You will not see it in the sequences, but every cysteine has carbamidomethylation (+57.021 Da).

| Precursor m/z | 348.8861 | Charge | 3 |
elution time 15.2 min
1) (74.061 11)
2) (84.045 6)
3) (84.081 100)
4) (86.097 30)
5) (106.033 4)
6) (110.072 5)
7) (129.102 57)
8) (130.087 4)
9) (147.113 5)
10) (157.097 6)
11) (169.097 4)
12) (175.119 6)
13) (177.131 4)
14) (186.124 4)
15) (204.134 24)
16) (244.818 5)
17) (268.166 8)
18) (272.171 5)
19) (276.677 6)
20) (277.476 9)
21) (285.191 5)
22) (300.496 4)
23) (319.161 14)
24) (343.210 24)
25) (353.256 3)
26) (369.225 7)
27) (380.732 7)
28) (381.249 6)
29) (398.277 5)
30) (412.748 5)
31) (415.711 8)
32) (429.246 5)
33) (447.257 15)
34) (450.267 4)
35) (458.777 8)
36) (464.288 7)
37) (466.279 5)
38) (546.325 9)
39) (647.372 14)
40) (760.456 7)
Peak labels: 84.081 -> imm K-NH3 | 129.102 -> y1-H2O+ | 86.097 -> imm L/I | 204.134 -> y2+ | 343.210 -> precursor-NH3+++ | 447.257 -> y4+ | 319.161 -> y3+ | 647.372 -> y6+ | 74.061 -> y1++ | 546.325 -> y5+ | 268.166 -> b3-NH3+ | 458.777 -> y9++ | 380.732 -> y7++ | 760.456 -> y7+ | 157.097 -> GV internal | 381.249 -> b4-NH3+ | 398.277 -> b4+ | 412.748 -> b8-NH3++ | 147.113 -> y1+ | 429.246 -> y4-H2O+ | 285.191 -> b3+ | 169.097 -> b2-NH3+ | 450.267 -> y9-NH3++ | 186.124 -> b2+ | 130.087 -> y1-NH3+
Likeliest peptide: KGVITVKDGK
Posterior probability: 99%
Molecular formula: C46H85N13O14 | Monoisotopic mass: 1043.6339 Da | Mass error: +2.5 ppm | Intensity explained: 82% | Bonds covered: 9 of 9

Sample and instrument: Taxon: Homo sapiens. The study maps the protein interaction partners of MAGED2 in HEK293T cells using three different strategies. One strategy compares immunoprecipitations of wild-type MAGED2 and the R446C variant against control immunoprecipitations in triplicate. Proteins were subjected to digestion with trypsin. Ion dissociation was performed by HCD.